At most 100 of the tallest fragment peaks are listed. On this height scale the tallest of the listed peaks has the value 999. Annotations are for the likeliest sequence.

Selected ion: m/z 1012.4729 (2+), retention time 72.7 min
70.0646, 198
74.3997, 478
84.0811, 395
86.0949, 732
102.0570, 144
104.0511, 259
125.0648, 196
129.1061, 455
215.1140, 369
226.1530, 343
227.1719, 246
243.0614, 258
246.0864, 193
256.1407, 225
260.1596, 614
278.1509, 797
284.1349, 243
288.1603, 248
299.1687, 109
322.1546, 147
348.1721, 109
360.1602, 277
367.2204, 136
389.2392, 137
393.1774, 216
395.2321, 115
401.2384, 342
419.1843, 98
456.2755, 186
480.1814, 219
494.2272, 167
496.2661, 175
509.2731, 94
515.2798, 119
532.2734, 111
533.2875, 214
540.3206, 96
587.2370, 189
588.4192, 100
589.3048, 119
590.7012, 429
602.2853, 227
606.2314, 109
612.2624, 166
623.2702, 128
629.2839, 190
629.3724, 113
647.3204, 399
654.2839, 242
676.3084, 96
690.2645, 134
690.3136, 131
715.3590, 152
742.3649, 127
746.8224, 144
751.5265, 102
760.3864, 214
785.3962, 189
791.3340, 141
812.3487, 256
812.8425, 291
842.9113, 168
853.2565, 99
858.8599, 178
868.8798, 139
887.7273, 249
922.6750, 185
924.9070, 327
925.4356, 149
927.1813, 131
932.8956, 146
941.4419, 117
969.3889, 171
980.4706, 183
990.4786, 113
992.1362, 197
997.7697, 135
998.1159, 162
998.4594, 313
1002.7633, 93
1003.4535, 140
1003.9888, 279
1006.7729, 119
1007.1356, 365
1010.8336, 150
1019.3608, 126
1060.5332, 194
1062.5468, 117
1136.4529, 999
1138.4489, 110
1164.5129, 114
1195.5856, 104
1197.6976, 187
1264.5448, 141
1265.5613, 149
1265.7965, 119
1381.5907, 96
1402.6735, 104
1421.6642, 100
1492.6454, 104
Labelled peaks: 278.1509 [y2+ +MK], 393.1774 [y3+ +D], 494.2272 [y4+ +T], 623.2702 [y5+ +E], 1136.4529 [y9+], 1264.5448 [y10+ +K], 1492.6454 [y12+ +DI], 746.8224 [y12++], 812.3487 [y13++ +M], 868.8798 [y14++ +L], 925.4356 [y15++ +I], 288.1603 [b3+ +SSI], 401.2384 [b4+ +L], 532.2734 [b5+ +M], 760.3864 [b7+ +DI], 606.2314 [y5-NH3+], 629.2839 [b6-H2O+], 742.3649 [b7-H2O+], 260.1596 [a3+], 1003.4535 [p-H2O++], 70.0646 [P immonium], 84.0811 [K-NH3 immonium], 86.0949 [L/I immonium], 104.0511 [M immonium]
Possible identities:
#1 SSILMDIKPWDDETDMK: 99%
PTMs: none | Elemental formula: C87H138N20O31S2 | Monoisotopic mass: 2022.9278 Da | Precursor mass error: +1.7 ppm | Matched intensity: 33% | Backbone bonds with an ion: 10 of 16 | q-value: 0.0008 | Neutral mass: 2022.931 Da

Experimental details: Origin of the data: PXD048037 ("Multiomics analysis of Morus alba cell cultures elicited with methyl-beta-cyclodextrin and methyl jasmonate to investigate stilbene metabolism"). Material from Morus alba was analysed. Morus alba cell suspension cultures were elicited with methyl-beta-cyclodextrin plus methyl jasmonate to study stilbene biosynthesis. Elicited and control cultures were sampled over a time course, and label-free proteomics was run at 24, 48 and 72 hours alongside RNA-seq used to reannotate the genome. Experimental condition: material: suspension culture cells; extract: total protein, phenol extraction, tryptic digest; time: 24 h. For digestion, trypsin was used. Mass spectrometer: 6550 iFunnel Q-TOF LC/MS. Fragmentation method: CID.